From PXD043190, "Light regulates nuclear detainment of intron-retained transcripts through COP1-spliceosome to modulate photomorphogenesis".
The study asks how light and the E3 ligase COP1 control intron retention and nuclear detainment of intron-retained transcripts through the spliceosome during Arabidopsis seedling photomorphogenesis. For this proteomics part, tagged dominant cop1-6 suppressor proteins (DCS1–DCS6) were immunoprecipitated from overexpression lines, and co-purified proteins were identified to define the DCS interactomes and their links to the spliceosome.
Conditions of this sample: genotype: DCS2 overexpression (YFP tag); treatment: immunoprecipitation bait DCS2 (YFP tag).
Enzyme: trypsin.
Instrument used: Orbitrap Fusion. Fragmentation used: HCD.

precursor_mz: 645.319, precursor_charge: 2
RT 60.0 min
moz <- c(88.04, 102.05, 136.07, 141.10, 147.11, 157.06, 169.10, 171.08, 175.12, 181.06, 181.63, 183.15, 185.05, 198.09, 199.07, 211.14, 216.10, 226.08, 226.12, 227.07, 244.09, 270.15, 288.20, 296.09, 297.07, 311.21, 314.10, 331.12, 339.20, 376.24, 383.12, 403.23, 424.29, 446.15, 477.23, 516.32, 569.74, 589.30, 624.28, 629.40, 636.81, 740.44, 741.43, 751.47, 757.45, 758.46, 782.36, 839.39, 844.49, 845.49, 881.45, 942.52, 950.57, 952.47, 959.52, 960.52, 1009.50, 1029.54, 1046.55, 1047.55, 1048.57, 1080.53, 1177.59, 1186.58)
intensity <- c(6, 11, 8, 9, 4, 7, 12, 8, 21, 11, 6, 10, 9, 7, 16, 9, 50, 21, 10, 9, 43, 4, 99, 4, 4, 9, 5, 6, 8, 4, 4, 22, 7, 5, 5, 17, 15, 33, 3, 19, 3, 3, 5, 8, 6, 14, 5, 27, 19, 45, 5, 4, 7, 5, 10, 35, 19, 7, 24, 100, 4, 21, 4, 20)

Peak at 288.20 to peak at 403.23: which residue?
That is a gap of 115.03, so it matches aspartate (D) (residue mass 115.03).

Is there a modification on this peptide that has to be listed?
No, none.

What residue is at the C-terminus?
Arginine (R)

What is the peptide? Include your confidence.
NESDSQLLDIR
How sure: secure

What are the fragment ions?
D immonium 88.04, E immonium 102.05, y(1) 175.12, a(2) 216.10, b(2)-H2O 226.08, b(2)-NH3 227.07, b(2) 244.09, y(2) 288.20, b(3)-NH3 314.10, b(3) 331.12, y(3) 403.23, b(4) 446.15, y(4) 516.32, y(5) 629.40, y(6)-NH3 740.44, y(6) 757.45, y(7) 844.49, y(8) 959.52, y(9) 1046.55

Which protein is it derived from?
Rhodanese-like domain-containing protein 4A, chloroplastic (STR4A, Q56XR7), residues 132 to 142 (shared; other genes: 4).

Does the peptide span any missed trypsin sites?
The peptide contains none.

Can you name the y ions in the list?
y1, y2, y3, y4, y5, y6, y7, y8 and y9.

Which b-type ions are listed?
b2, b3 and b4.